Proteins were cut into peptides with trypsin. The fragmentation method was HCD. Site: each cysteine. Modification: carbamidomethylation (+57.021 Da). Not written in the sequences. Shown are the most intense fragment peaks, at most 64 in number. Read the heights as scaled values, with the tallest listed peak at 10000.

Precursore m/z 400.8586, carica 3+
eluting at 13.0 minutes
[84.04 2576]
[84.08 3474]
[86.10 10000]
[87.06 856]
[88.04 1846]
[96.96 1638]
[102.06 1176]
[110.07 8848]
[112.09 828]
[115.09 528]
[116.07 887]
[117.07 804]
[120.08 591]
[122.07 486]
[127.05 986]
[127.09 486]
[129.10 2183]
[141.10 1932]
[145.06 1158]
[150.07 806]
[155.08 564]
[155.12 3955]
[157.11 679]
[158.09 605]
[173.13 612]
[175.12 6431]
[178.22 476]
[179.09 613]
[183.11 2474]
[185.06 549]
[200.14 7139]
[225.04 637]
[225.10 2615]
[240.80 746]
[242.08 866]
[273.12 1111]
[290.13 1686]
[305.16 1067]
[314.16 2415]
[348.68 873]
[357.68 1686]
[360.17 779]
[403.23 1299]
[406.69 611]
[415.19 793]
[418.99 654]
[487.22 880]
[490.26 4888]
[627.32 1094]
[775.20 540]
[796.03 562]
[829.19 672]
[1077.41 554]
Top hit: NIGSDSHSLDR
Assignment confidence: 99%
Other contenders: none
Formula: C47H77N17O20 | Error: +0.7 ppm | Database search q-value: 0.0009 | Neutral mass: 1199.554 Da
Ion assignments: imm. L/I = 86.10, a1 = 87.06, imm. D = 88.04, imm. H = 110.07, imm. R-NH3 = 112.09, int(GS-CO) = 117.07, int(GS-H2O) = 127.05, int(GS) = 145.06, y1-H2O = 157.11, y1-NH3 = 158.09, y1 = 175.12, a2 = 200.14, int(SH) = 225.10, y2-NH3 = 273.12, y5-H2O^2 = 305.16, y5^2 = 314.16, y6-H2O^2 = 348.68, y6^2 = 357.68, y3 = 403.23, y7^2 = 415.19, y4 = 490.26, y5 = 627.32